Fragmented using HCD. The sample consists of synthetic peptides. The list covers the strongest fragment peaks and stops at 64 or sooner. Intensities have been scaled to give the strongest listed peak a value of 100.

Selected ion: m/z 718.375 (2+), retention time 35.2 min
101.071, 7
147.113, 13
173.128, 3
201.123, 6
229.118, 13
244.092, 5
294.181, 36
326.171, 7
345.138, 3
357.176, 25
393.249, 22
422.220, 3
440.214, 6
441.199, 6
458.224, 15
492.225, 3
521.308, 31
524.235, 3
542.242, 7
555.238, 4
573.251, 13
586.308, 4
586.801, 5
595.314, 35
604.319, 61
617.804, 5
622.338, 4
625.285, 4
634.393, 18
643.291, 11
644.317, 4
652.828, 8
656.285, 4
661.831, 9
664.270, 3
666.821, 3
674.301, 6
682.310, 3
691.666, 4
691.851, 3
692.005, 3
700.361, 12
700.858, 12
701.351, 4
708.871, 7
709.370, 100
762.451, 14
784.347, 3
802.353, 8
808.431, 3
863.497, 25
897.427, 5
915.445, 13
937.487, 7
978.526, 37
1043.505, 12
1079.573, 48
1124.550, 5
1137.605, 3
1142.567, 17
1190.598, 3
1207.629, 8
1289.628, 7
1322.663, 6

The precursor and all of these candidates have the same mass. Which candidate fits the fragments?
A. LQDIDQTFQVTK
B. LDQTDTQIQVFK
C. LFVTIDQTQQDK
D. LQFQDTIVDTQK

B fits best. How many b and y ions does each candidate match? 6 for A, 23 for B, 4 for C and 4 for D.

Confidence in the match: 0.99
Matched peaks:
parent-H2O++ 709.37
y(10)++ 604.32
y(9) 1079.57
y(8) 978.53
y(2) 294.18
y(10)-H2O++ 595.31
y(4) 521.31
b(3) 357.18
y(7) 863.50
y(3) 393.25
y(5) 634.39
b(10) 1142.57
b(4) 458.22
y(6) 762.45
b(8) 915.45
b(2) 229.12
b(5) 573.25
y(1) 147.11
b(9) 1043.51
y(11)++ 661.83
b(7) 802.35
y(10) 1207.63
y(11)-H2O++ 652.83
immonium Q 101.07
b(11) 1289.63
b(4)-NH3 441.20
b(6) 674.30
b(4)-H2O 440.21
a(2) 201.12
y(11) 1322.66
b(8)-H2O 897.43
b(10)-H2O 1124.55
internal-DQ 244.09
b(5)-H2O 555.24
b(6)-H2O 656.29
internal-DQT 345.14
y(10)-NH3 1190.60
b(7)-H2O 784.35